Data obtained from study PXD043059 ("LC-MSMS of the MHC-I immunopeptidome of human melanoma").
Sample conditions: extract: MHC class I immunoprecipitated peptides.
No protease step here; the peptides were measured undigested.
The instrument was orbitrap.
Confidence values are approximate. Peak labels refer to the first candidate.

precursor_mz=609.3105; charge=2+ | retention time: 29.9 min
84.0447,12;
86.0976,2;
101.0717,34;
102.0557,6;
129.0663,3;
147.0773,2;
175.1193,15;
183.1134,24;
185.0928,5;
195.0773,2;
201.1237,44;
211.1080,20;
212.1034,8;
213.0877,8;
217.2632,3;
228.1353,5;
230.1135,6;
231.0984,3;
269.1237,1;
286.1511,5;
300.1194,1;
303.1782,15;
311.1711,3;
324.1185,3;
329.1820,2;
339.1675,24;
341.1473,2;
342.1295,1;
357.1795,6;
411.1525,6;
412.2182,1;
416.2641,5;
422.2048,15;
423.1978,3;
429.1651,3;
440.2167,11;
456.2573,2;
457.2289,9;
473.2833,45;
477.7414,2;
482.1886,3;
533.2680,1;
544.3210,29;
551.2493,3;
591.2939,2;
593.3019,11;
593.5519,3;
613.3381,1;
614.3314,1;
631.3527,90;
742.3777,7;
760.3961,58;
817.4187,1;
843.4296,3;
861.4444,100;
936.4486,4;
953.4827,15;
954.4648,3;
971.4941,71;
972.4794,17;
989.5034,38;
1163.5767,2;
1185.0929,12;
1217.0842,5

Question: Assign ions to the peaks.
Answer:
175.1193 y1 +R
303.1782 y2 +Q
416.2641 y3 +I
473.2833 y4 +G
544.3210 y5 +A
631.3527 y6 +S
760.3961 y7 +E
861.4444 y8 +T
989.5034 y9 +Q
357.1795 b3 +EVQ
286.1511 y2-NH3
456.2573 y4-NH3
613.3381 y6-H2O
614.3314 y6-NH3
843.4296 y8-H2O
971.4941 y9-H2O
972.4794 y9-NH3
211.1080 b2-H2O
339.1675 b3-H2O
440.2167 b4-H2O
102.0557 a1
201.1237 a2
329.1820 a3
129.0663 internal AG
212.1034 internal QT-H2O
213.0877 internal TE-H2O
228.1353 internal VQ
230.1135 internal QT
231.0984 internal TE
84.0447 immonium E-H2O
86.0976 immonium L/I
101.0717 immonium Q

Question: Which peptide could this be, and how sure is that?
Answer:
1. EVQTESAGIQR (0.99)

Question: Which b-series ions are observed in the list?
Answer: b3.

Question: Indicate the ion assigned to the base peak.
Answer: It is y8 at m/z 861.4444: the last 8 residues (TESAGIQR), charge 1+.

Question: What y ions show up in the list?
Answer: y1, y2, y3, y4, y5, y6, y7, y8 and y9.